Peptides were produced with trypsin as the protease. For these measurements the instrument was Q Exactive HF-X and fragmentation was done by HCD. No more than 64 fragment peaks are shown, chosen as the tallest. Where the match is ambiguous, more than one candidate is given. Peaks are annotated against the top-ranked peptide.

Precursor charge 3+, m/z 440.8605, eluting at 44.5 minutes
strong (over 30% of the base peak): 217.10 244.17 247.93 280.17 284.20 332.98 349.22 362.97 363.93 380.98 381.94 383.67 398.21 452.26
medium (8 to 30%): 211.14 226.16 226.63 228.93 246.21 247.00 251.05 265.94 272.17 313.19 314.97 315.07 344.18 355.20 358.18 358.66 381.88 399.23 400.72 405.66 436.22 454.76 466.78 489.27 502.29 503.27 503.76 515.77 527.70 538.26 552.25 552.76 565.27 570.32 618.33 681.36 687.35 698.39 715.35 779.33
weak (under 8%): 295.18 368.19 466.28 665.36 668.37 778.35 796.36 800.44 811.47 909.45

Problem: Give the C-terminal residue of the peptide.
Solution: The residue is lysine (K).

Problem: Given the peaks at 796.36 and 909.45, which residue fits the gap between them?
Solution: Observed 113.09, residue mass 113.08, matched to leucine or isoleucine (L/I).

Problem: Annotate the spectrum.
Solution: {"y2 +PK": 244.17, "y6": 796.36, "y7 +I": 909.45, "b2 +FS[+79.9663]": 315.07, "y2-H2O": 226.16, "y3-H3PO4": 313.19, "y5-H3PO4": 570.32, "y6-H3PO4": 698.39, "y6-H2O": 778.35, "y6-NH3": 779.33, "y7-H3PO4": 811.47, "y8-H3PO4 2+": 454.76, "y9-H3PO4 2+": 538.26, "b2-H3PO4": 217.10}

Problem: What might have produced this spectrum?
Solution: FS[+79.9663]PIQEKS[+79.9663]PK - almost certain, 99%

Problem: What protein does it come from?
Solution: Mitotic checkpoint serine/threonine-protein kinase BUB1 (BUB1, O43683), residues 654 to 663.

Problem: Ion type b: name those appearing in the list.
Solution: b2.

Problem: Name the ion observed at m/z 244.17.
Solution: m/z 244.17 corresponds to y2, i.e. the last 2 residues (PK), charge 1+.